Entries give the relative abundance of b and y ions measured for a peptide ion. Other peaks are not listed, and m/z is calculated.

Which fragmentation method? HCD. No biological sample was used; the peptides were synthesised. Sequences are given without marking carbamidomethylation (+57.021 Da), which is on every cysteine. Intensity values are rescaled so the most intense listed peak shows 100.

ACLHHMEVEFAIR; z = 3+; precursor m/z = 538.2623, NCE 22
175.119 27 y1
232.075 38 b2
359.240 20 y3
375.662 10 b6++
440.184 66 b7++
482.218 14 b4
489.718 59 b8++
497.755 12 y8++
506.309 56 y4
554.239 69 b9++
566.284 22 y9++
619.277 14 b5
627.773 14 b10++
634.814 41 y10++
635.351 72 y5
663.292 5 b11++
691.356 100 y11++
734.420 42 y6
771.371 15 y12++
863.462 16 y7
879.360 16 b7

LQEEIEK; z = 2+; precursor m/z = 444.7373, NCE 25
147.113 6 y1
242.150 32 b2
276.155 8 y2
371.193 3 b3
388.195 8 y6++
389.239 6 y3
500.235 3 b4
518.282 9 y4
613.319 1 b5
647.325 100 y5
742.362 1 b6
775.383 41 y6

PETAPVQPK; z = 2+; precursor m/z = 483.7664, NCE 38
147.113 67 y1
227.103 79 b2
244.166 100 y2
284.676 7 y5++
328.150 23 b3
372.224 10 y3
399.187 21 b4
435.240 6 y8++
496.240 6 b5
568.345 60 y5
639.382 13 y6
740.430 37 y7
869.473 24 y8

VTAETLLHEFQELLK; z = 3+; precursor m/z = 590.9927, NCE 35
147.113 59 y1
187.144 7 y3++
201.123 71 b2
260.197 35 y2
373.281 15 y3
522.280 42 y8++
578.822 18 y9++
630.382 14 y5
635.364 9 y10++
685.888 36 y11++
750.409 32 y12++
756.391 8 b13++
777.451 35 y6
785.927 100 y13++
836.451 84 y14++
906.493 40 y7
1043.552 79 y8
1156.636 31 y9

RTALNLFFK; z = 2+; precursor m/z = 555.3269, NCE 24
147.113 41 y1
294.181 57 y2
335.206 11 b6++
408.740 15 b7++
441.250 10 y3
482.274 5 b8++
554.334 8 y4
556.320 20 b5
669.404 45 b6
816.473 100 b7
963.541 67 b8